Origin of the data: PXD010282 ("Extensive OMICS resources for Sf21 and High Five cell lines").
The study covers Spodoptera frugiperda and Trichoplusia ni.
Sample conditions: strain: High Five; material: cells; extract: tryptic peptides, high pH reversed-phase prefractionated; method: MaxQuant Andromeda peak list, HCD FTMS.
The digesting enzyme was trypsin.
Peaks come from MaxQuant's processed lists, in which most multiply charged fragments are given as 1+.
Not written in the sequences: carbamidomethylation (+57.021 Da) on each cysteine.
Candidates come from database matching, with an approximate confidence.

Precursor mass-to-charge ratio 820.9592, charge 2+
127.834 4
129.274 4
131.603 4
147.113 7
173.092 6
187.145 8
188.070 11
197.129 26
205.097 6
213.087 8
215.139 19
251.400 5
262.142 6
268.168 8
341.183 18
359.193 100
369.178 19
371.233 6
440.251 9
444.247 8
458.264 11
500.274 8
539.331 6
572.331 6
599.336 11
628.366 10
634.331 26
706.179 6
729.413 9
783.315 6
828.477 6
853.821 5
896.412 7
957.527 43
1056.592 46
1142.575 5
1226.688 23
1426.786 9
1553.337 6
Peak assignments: y1 (147.113) | y2 (262.142) | y3 (359.193) | y4 (458.264) | y6 (628.366) | y7 (729.413) | y8 (828.477) | y9 (957.527) | y10 (1056.592) | y12 (1226.688) | y14 (1426.786) | b2 (215.139) | y3-H2O (341.183) | y4-H2O (440.251) | b2-H2O (197.129) | b3-H2O (268.168) | a2 (187.145) | int(TA) (173.092) | int(PD) (213.087)
Call: ITAEGLVEVTGLVPDK
How sure: 99%
Modified residues: none
Calculated mass: 1639.9033 Da
Precursor mass error: +0.4 ppm
Bonds covered: 11 of 15
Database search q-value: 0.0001
Protein's organism: Trichoplusia ni
Observed mass: 1639.904 Da
Order not fixed by the main ion series: I1-T2, A3-E4, G5-L6, G11-L12